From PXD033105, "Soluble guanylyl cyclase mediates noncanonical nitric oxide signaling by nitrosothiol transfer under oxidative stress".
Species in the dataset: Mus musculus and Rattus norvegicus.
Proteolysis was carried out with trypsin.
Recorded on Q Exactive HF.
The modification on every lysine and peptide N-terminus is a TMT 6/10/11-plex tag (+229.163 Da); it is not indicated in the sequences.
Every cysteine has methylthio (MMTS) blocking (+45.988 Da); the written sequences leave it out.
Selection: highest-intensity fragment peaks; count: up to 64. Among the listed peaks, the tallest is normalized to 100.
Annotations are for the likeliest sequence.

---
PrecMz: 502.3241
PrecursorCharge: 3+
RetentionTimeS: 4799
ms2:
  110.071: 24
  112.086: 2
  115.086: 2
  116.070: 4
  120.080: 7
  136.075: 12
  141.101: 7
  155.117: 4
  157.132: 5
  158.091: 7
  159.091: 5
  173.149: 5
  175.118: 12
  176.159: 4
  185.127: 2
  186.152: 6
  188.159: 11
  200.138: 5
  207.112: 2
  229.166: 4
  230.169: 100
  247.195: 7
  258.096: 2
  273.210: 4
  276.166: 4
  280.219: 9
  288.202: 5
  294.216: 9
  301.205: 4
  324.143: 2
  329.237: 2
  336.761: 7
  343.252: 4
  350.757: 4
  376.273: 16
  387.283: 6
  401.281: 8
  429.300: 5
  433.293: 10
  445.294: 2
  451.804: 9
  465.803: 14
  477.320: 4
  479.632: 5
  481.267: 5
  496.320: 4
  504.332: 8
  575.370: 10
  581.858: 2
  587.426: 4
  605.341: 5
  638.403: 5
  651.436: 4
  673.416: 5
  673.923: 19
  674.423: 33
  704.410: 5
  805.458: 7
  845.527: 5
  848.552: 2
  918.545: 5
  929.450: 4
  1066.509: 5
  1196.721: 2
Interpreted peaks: y1 +K (376.273); y2 +G (433.293); y3 +A (504.332); y4 +A (575.370); y5 +E (704.410); y6 +T (805.458); y7 +L (918.545); b1 +K (587.426); b1^2 (294.216); b2^2 +L (350.757); b3^2 +T (401.281); b4^2 +E (465.803); precursor-H2O^3 (496.320); tag ion (230.169)
Proposed peptide: KLTEAAGK (secure, 99%)
Molecular formula: C59[13C]12H124N13[15N]3O18
Matched intensity: 40%
Cleavages seen: 7 of 7
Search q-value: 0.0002
Precursor neutral mass: 1503.950 Da
Residues the ladder does not order: none